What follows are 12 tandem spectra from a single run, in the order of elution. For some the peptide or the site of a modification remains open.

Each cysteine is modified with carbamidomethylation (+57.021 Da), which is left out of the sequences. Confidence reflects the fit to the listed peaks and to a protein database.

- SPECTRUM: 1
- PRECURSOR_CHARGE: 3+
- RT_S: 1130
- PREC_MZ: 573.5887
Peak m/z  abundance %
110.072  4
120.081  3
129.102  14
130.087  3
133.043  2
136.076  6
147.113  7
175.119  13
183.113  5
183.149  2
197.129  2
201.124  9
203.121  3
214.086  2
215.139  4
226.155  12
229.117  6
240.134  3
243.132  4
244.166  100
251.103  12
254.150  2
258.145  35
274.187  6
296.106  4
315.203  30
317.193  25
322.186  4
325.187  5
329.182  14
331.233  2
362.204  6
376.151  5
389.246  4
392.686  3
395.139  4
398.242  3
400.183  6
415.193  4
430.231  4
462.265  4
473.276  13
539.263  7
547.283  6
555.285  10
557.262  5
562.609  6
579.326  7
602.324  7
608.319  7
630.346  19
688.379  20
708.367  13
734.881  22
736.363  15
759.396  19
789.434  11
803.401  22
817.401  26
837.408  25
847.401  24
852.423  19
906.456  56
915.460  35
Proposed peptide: EVCYACVEEKEFR
P(correct): 75%
Alternatives: something unlisted (25%)
Measured neutral mass: 1717.744 Da
Labelled peaks:
- 120.081: Imm-F
- 133.043: Imm-C(cam)
- 136.076: Imm-Y
- 175.119: y1
- 201.124: a2
- 229.117: b2
- 322.186: y2
- 579.326: y4
- 708.367: y5
- 837.408: y6

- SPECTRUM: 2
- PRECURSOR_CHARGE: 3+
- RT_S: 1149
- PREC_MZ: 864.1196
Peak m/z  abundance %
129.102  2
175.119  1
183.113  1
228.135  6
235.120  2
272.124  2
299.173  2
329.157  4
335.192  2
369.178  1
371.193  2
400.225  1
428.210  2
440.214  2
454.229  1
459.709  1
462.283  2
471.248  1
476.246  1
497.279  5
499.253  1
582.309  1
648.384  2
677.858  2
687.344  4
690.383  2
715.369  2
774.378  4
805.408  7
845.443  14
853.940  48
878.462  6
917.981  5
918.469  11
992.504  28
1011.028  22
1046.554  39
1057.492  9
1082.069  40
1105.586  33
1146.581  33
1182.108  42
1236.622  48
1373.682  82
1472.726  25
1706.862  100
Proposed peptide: not identified
Measured neutral mass: 2589.337 Da

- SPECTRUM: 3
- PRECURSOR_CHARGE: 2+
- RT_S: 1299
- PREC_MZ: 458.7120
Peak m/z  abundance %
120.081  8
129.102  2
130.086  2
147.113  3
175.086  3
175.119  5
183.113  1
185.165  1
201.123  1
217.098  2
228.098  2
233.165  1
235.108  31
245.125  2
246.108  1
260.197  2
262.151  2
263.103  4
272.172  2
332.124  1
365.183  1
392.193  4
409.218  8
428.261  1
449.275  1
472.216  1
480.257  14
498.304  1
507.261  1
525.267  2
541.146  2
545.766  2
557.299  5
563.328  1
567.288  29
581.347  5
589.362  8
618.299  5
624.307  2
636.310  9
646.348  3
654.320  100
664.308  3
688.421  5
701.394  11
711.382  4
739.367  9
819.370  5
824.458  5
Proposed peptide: DFSSAFSR
P(correct): 98%
Elemental formula: C40H57N11O14; Matched intensity: 68%; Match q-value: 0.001; Measured neutral mass: 915.409 Da
Labelled peaks:
- 120.081: Imm-F
- 175.119: y1
- 228.098: internal-SSA-H2O
- 235.108: a2
- 245.125: y2-NH3
- 246.108: internal-SSA
- 262.151: y2
- 263.103: b2
- 332.124: b3-H2O
- 392.193: y3-NH3
- 409.218: y3
- 480.257: y4
- 567.288: y5
- 636.310: y6-H2O
- 654.320: y6

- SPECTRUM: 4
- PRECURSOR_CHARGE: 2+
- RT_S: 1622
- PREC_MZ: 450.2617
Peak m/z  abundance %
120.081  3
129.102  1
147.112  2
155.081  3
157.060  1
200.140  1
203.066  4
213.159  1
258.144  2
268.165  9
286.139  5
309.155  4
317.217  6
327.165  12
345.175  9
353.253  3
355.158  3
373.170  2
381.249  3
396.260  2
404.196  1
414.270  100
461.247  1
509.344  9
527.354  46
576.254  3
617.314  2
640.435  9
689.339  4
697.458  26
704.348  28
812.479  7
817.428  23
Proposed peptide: SDPILGGLK
P(correct): 60%
Alternatives: something unlisted (40%)
Measured neutral mass: 898.509 Da
Labelled peaks:
- 129.102: y1-H2O
- 147.112: y1
- 203.066: b2
- 317.217: y3
- 697.458: y7
- 812.479: y8

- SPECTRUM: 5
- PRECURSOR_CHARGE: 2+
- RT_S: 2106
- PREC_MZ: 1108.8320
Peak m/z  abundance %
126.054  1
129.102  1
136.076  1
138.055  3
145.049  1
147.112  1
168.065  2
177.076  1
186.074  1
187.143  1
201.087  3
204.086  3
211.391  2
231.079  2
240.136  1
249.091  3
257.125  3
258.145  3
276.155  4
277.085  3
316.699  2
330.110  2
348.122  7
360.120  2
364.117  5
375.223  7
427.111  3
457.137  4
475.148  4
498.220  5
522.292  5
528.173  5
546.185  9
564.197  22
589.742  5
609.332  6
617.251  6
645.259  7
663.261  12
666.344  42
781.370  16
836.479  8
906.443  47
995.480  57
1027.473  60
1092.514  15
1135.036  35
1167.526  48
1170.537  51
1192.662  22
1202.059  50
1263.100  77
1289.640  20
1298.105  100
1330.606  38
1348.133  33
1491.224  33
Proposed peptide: unassigned
Measured neutral mass: 2215.649 Da

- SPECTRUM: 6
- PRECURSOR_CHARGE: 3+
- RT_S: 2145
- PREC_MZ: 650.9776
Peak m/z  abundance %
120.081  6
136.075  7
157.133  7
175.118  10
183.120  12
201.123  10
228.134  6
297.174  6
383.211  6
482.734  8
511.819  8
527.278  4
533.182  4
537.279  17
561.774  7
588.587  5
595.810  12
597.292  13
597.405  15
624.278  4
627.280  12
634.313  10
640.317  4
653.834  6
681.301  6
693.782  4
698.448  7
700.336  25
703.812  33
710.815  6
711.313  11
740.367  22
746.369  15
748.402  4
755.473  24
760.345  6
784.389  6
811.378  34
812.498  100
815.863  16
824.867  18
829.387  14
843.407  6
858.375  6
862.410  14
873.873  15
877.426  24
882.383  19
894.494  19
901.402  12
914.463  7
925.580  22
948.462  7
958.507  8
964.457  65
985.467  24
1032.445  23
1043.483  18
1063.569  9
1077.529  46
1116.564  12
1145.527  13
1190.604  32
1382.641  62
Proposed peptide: not identified
Measured neutral mass: 1949.911 Da

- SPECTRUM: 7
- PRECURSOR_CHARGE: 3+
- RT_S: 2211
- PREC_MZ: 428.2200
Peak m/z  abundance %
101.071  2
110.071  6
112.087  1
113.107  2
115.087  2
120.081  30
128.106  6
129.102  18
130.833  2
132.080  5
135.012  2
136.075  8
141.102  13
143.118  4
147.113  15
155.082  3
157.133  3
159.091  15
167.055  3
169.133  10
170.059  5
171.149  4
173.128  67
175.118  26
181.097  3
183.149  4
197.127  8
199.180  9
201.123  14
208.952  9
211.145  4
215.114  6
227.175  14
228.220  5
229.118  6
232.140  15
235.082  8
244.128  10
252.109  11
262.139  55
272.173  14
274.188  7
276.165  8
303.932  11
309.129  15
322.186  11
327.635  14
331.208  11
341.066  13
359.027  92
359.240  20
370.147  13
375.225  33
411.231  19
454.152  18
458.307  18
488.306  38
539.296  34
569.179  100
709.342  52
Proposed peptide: no confident match
Measured neutral mass: 1281.638 Da

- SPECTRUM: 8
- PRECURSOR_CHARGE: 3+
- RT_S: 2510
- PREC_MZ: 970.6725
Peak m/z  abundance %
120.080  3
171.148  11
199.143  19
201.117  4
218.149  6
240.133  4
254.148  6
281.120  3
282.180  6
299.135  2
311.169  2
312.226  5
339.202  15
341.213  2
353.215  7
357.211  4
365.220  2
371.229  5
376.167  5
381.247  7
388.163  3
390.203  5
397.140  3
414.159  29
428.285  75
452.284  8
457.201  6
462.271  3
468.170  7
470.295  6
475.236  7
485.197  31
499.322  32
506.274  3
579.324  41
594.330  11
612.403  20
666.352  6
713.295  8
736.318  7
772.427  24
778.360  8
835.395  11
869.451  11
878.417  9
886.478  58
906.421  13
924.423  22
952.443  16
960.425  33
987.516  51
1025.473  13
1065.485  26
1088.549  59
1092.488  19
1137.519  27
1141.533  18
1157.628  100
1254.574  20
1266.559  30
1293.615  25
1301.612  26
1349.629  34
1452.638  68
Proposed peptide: none found
Measured neutral mass: 2908.996 Da

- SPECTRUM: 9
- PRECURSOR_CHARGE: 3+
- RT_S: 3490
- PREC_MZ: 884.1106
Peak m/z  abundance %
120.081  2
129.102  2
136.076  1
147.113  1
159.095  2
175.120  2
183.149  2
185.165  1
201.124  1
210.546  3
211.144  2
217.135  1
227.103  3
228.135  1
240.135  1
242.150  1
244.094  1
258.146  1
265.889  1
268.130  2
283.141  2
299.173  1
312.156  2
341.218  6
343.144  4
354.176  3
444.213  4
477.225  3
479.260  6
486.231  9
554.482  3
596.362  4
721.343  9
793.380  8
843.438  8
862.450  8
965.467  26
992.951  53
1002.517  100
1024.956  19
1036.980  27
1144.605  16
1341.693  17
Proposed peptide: unidentified
Measured neutral mass: 2649.310 Da

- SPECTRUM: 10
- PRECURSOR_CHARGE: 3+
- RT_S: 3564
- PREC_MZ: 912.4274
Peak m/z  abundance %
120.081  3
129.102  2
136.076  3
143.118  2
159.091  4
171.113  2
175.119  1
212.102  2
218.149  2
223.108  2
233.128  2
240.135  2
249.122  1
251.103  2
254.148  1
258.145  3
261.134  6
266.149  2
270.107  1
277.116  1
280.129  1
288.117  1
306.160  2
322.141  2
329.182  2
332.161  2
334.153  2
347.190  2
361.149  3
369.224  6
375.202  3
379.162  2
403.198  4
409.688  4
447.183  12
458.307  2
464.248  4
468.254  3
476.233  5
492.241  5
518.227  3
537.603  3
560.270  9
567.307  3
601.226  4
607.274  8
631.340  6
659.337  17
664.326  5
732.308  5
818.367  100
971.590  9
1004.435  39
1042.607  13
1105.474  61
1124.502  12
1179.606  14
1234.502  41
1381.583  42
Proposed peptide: no confident match
Measured neutral mass: 2734.260 Da

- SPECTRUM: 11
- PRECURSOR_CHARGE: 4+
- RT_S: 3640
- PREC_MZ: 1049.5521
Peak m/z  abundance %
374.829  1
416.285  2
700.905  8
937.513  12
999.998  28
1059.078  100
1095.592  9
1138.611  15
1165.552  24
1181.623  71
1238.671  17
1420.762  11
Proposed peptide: no confident match
Measured neutral mass: 4194.179 Da

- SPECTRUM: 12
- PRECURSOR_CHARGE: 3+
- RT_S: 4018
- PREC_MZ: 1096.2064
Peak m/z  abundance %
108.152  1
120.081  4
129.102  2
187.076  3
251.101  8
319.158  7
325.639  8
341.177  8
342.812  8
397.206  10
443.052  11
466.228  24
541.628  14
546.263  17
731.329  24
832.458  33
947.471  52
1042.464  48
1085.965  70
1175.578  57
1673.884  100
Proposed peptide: no peptide assigned
Measured neutral mass: 3285.597 Da

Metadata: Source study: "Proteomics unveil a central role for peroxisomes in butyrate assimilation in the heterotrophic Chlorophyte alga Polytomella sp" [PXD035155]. Origin (species): Polytomella sp. SAG 198.80. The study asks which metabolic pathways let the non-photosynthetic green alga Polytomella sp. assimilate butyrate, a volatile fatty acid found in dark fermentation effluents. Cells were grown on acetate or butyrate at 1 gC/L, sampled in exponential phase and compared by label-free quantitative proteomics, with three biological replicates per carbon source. Digestion of the proteins employed trypsin. The data come from Q Exactive HF.